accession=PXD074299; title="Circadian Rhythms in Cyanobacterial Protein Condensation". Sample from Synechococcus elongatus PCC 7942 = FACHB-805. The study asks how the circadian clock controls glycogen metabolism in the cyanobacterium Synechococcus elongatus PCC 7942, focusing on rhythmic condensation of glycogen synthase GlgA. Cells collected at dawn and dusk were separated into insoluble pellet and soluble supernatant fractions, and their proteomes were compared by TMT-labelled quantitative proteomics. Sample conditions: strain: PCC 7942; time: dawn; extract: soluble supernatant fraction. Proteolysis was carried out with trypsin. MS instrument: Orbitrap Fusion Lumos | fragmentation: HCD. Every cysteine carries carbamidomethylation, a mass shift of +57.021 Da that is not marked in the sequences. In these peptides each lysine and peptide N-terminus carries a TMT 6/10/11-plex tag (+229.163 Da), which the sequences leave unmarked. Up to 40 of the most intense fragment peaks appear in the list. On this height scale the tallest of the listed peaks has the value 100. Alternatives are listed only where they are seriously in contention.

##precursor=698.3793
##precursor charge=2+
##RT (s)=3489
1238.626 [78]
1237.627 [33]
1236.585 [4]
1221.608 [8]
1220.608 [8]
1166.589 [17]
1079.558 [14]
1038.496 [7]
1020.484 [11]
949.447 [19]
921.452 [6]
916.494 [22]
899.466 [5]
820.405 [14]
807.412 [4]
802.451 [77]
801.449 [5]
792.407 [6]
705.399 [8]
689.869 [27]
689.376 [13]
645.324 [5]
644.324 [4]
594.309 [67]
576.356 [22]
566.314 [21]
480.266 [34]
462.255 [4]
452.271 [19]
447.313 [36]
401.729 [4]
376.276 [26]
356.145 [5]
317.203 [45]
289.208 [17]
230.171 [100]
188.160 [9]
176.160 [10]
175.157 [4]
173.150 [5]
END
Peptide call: SYNPEEAK - 99%
Molecular formula: C56[13C]8H100N12[15N]2O20
Theoretical neutral mass: 1394.7447 Da
Precursor error: -0.5 ppm
Matched intensity: 75%
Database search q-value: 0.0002
Ions assigned: 230.171 cleaved tag; 289.208 a1; 317.203 b1; 356.145 int PEE; 376.276 y1; 401.729 y5²⁺; 447.313 y2; 452.271 a2; 462.255 b2-H2O; 480.266 b2; 566.314 a3; 576.356 y3; 594.309 b3; 689.376 parent-H2O²⁺; 689.869 parent-NH3²⁺; 705.399 y4; 792.407 a5; 802.451 y5; 820.405 b5; 899.466 y6-NH3; 916.494 y6; 921.452 a6; 949.447 b6; 1020.484 b7; 1079.558 y7